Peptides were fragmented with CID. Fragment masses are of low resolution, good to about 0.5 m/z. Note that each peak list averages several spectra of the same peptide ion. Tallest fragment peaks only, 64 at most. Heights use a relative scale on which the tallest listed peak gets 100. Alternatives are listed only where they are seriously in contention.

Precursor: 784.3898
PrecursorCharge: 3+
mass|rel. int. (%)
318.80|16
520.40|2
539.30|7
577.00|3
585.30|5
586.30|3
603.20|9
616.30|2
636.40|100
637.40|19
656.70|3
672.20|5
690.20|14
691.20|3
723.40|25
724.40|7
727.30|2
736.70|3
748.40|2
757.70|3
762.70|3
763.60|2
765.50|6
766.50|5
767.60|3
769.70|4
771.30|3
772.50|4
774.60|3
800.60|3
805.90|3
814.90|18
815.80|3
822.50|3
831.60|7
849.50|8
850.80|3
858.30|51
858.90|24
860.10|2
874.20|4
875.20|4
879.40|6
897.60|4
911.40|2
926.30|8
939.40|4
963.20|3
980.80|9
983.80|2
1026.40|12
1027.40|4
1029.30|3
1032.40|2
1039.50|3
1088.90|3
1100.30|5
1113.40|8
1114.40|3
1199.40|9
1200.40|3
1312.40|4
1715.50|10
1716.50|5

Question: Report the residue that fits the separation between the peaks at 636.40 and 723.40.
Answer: The residue matching the gap of 87.00 is serine (S), residue mass 87.03.

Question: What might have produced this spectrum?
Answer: DGDSDLSPELAVLC(cam)GVSPPGPIR (confidence 99%)

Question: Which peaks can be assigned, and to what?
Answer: 636.40 [y6], 858.30 [b17^2], 723.40 [y7], 637.40 [y6 M+1], 814.90 [b16^2], 318.80 [y6^2], 690.20 [b7], 1715.50 [b17], 603.20 [b6], 980.80 [y19-NH3^2], 1199.40 [b12], 849.50 [b17-H2O^2], 831.60 [y16^2], 724.40 [y7 M+1], 539.30 [y5], 765.50 [b15^2], 879.40 [y9], 1716.50 [b17 M+1], 1100.30 [b11], 672.20 [b7-H2O], 875.20 [y17^2], 1312.40 [b13], 577.00 [y11^2], 1200.40 [b12 M+1], 1029.30 [b10], 691.20 [b7 M+1], 805.90 [b16-H2O^2], 1088.90 [b22^2], 1039.50 [y10], 736.70 [b14^2], 520.40 [y10^2]

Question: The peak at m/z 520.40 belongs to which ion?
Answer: You are looking at y10^2 at m/z 520.40, which corresponds to the last 10 residues (CGVSPPGPIR), charge 2+.